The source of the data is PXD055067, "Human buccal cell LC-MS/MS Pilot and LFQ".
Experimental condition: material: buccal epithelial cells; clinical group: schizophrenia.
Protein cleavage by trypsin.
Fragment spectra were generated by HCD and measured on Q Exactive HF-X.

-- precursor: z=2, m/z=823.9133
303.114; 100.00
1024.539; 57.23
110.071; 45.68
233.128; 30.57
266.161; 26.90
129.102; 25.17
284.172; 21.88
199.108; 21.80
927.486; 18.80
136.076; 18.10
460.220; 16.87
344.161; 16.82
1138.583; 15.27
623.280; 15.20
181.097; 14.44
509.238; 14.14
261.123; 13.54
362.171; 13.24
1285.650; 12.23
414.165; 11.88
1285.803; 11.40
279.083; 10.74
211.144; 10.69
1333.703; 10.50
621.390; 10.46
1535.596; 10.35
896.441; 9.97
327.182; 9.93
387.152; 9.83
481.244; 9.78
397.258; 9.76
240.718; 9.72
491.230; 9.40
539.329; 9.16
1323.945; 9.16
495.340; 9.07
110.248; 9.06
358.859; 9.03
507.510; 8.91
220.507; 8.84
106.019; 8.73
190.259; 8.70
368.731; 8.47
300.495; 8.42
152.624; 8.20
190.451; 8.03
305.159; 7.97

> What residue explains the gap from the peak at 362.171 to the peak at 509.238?
Gap of 147.067 observed, consistent with residue mass 147.068 for phenylalanine (F).

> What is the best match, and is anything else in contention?
1. YPTFNPSSDVAALHK [secure, 99%]

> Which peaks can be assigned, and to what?
  110.071 imm H
  129.102 y1-18
  136.076 imm Y
  181.097 PT-18 internal
  199.108 PT internal
  233.128 a2
  261.123 b2
  266.161 y2-18
  284.172 y2
  344.161 b3-18
  362.171 b3
  387.152 PSSD internal
  397.258 y3
  460.220 PTFN internal
  481.244 a4
  491.230 b4-18
  509.238 b4
  539.329 y5
  623.280 b5
  927.486 y9
  1024.539 y10
  1138.583 y11
  1285.650 y12

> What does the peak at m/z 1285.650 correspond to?
For m/z 1285.650, the assignment is y12: the last 12 residues (FNPSSDVAALHK), charge 1+.

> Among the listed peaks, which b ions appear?
b2, b3, b4 and b5.

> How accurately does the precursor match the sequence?
The m/z should be 823.9123 in theory, so the error is +1.2 ppm.